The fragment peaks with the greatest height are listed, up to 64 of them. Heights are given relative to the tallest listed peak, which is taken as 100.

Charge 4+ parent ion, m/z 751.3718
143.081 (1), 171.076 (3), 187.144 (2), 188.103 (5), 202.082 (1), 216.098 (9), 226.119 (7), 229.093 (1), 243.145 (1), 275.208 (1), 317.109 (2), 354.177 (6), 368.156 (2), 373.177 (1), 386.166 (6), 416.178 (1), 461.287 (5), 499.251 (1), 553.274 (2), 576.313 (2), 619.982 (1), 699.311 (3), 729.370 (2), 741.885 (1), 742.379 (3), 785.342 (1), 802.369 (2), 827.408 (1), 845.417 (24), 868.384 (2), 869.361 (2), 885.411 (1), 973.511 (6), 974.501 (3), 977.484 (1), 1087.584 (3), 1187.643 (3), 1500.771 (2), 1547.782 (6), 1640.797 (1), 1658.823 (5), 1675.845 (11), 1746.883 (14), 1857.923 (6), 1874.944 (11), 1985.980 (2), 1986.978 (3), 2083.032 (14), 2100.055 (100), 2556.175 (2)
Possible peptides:
  NTSTINNGTPQQAQSMAATIKPGDDWKK [fairly confident, 90%]
Elemental formula: C126H204N38O45S
Cleavages seen: 13 of 27
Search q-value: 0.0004
Species: Mus musculus
Residues whose order the peaks leave open: N1-T2, S3-G8, P10-Q11, S15-A18, T19-I20, P22-D24
Fragment ions: y19 2100.055 | y7 845.417 | y16 1746.883 | y19-NH3 2083.032 | y17 1874.944 | y15 1675.845 | b2 216.098 | int PQ 226.119 | y14 1547.782 | int PQQ 354.177 | b4-H2O 386.166 | y8 973.511 | y17-NH3 1857.923 | a2 188.103 | y15-NH3 1658.823 | y3 461.287 | y18-NH3 isotope 1986.978 | y10 1187.643 | int PGDDWK 699.311 | y4 576.313 | int PQQAQ 553.274 | b8 802.369 | y18-NH3 1985.980 | b5-H2O 499.251 | y7-H2O 827.408 | int AA 143.081 | b8-NH3 785.342 | int NN 229.093 | y2 275.208 | b9-H2O 885.411

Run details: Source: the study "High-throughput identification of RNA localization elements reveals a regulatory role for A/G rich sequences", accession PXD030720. Taxonomy: Mus musculus. The sample: material: RNA pull-down eluate from differentiated neuronal cell lysate; extract: desthiobiotinylated RNA affinity purification. Protease: trypsin. Spectra from Q Exactive HF. Fragment m/z values are singly charged equivalents where a charge could be assigned, and as recorded otherwise.